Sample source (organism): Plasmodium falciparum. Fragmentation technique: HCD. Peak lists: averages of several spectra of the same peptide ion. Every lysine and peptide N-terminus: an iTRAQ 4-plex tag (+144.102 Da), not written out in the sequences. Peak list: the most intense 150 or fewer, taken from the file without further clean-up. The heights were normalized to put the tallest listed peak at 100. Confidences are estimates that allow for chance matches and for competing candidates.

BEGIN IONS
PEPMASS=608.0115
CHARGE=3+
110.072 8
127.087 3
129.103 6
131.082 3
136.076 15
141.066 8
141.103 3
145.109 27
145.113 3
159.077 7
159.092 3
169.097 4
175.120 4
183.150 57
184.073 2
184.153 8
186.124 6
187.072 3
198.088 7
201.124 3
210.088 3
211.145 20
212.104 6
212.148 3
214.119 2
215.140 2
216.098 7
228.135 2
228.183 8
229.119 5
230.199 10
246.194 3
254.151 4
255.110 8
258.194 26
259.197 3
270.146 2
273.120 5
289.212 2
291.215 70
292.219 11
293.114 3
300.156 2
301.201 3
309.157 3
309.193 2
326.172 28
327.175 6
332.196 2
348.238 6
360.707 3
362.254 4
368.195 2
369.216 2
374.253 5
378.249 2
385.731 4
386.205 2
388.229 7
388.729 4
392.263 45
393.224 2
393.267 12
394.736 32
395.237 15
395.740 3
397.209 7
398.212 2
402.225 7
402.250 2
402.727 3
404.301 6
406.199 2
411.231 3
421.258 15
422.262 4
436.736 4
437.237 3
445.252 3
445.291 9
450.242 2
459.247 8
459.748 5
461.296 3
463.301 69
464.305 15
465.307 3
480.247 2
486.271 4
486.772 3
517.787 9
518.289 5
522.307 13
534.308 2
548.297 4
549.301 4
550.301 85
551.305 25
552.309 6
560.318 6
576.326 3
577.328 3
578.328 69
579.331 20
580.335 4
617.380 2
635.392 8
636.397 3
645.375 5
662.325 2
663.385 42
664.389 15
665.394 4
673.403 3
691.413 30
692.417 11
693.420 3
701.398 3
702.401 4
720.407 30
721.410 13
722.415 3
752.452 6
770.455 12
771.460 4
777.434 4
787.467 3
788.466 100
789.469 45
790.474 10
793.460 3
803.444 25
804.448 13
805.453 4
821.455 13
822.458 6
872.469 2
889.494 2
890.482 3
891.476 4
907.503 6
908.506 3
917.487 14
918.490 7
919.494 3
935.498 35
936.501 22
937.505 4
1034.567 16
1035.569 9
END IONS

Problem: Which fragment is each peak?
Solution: 131.08 is int. GT-CO; 136.08 is Y immonium; 141.07 is int. GT-H2O; 145.11 is whole tag; 159.08 is int. GT; 183.15 is int. PL-CO; 184.15 is int. PL-CO 13C; 186.12 is int. NV-CO; 187.07 is int. DA; 198.09 is int. TN-H2O; 201.12 is int. LD-CO; 211.15 is int. PL; 212.15 is int. PL 13C; 214.12 is int. NV; 216.10 is int. TN; 229.12 is int. LD; 230.20 is a1; 255.11 is int. GTN-H2O; 258.19 is b1; 259.20 is b1 13C; 273.12 is int. GTN; 291.22 is y1; 292.22 is y1 13C; 293.11 is int. YE; 300.16 is int. ELG; 326.17 is int. PLD; 327.18 is int. PLD 13C; 374.25 is y2-H2O; 385.73 is y6-H2O^2+; 386.21 is int. LGTN; 392.26 is y2; 393.27 is y2 13C; 394.74 is y6^2+; 395.24 is y6^2+ 13C; 395.74 is y6^2+ 13C2; 397.21 is int. PLDA; 398.21 is int. PLDA 13C; 406.20 is int. YEL; 421.26 is b2; 422.26 is b2 13C; 445.29 is y3-H2O; 463.30 is y3; 464.31 is y3 13C; 465.31 is y3 13C2; 522.31 is a3; 550.30 is b3; 551.31 is b3 13C; 552.31 is b3 13C2; 560.32 is y4-H2O; 578.33 is y4; 579.33 is y4 13C; 580.34 is y4 13C2; 635.39 is a4; 636.40 is a4 13C; 645.38 is b4-H2O; 663.39 is b4; 664.39 is b4 13C; 665.39 is b4 13C2; 673.40 is y5-H2O; 691.41 is y5; 692.42 is a5; 693.42 is a5 13C; 702.40 is b5-H2O; 720.41 is b5; 721.41 is b5 13C; 722.42 is b5 13C2; 770.46 is y6-H2O; 771.46 is y6-H2O 13C; 788.47 is y6; 789.47 is y6 13C; 790.47 is y6 13C2; 793.46 is a6; 803.44 is b6-H2O; 804.45 is b6-H2O 13C; 805.45 is b6-H2O 13C2; 821.46 is b6; 822.46 is b6 13C; 907.50 is a7; 908.51 is a7 13C; 917.49 is b7-H2O; 918.49 is b7-H2O 13C; 919.49 is b7-H2O 13C2; 935.50 is b7; 936.50 is b7 13C; 937.51 is b7 13C2; 1034.57 is b8; 1035.57 is b8 13C

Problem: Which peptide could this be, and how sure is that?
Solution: LYELGTNVPLDATK (confident, 99%)

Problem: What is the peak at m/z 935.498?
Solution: m/z 935.498: b7, the first 7 residues (LYELGTN), charge 1+.